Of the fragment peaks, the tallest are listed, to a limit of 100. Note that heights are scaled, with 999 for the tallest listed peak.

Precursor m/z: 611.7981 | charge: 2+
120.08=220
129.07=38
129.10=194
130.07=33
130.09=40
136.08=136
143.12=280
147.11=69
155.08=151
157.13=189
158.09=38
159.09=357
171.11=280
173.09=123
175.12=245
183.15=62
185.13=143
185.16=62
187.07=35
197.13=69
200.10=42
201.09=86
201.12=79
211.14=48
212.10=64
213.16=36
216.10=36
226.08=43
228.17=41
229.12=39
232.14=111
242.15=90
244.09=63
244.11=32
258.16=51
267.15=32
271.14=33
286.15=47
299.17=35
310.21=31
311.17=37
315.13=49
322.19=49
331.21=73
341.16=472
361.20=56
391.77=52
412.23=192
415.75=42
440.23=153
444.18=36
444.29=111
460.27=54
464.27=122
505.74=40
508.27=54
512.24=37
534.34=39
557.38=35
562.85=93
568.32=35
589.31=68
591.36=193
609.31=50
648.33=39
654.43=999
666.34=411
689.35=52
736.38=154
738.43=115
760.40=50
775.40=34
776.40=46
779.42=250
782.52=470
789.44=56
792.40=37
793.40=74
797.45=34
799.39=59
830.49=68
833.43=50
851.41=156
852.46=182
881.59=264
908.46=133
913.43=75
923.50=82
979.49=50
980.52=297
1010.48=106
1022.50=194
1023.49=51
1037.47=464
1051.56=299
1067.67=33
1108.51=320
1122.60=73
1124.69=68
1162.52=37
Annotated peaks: y5 at 666.34; immonium W at 159.09; y6 at 779.42; y1 at 175.12; immonium F at 120.08; y8 at 1022.50; y7 at 908.46; a2 at 173.09; b2 at 201.09; y3 at 508.27; y4 at 609.31; y2 at 322.19; b3 at 315.13; y5-H2O at 648.33; y1-NH3 at 158.09; b4 at 444.18
Sequences that fit:
* AENELGTWFR (prob. 99%)
Modifications: none | Elemental formula: C55H79N15O17 | Mass error: +3.1 ppm | Cleavages seen: 8 of 9 | Neutral mass: 1221.582 Da | Residues whose order the peaks leave open: A1-E2

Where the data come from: Sample conditions: organism: Dichocoenia stokesii; material: coral nubbin (tissue with skeleton). The protease here was trypsin. The instrument was Orbitrap Fusion Lumos.